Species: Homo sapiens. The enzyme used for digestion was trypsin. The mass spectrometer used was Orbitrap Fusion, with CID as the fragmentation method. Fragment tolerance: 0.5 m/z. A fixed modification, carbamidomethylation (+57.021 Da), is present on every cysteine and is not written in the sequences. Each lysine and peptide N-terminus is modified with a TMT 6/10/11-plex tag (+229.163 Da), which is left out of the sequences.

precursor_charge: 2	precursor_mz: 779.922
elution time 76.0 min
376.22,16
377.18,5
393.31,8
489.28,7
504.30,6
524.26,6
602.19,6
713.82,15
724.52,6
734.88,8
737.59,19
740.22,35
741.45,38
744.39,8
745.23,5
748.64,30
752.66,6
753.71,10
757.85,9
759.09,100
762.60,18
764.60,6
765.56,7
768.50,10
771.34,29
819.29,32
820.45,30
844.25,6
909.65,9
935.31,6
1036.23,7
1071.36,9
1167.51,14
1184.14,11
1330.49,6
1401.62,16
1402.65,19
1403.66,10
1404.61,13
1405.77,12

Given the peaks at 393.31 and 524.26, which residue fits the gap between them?
For a gap of 130.95, the match is methionine (M), with residue mass 131.04.

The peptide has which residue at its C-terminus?
That is lysine (K).

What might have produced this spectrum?
YMTDGCLLK
ID confidence: firm

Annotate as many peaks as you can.
740.22 (b4), 819.29 (y5), 762.60 (y4), 376.22 (y1), 744.39 (y4-H2O), 393.31 (b1), 489.28 (y2), 524.26 (b2), 602.19 (y3), 377.18 (y1+i)

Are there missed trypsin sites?
Count: 0.

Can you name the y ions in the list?
y1, y2, y3, y4 and y5.

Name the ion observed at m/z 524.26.
The identity of the m/z 524.26 peak is b2: the first 2 residues (YM), charge 1+.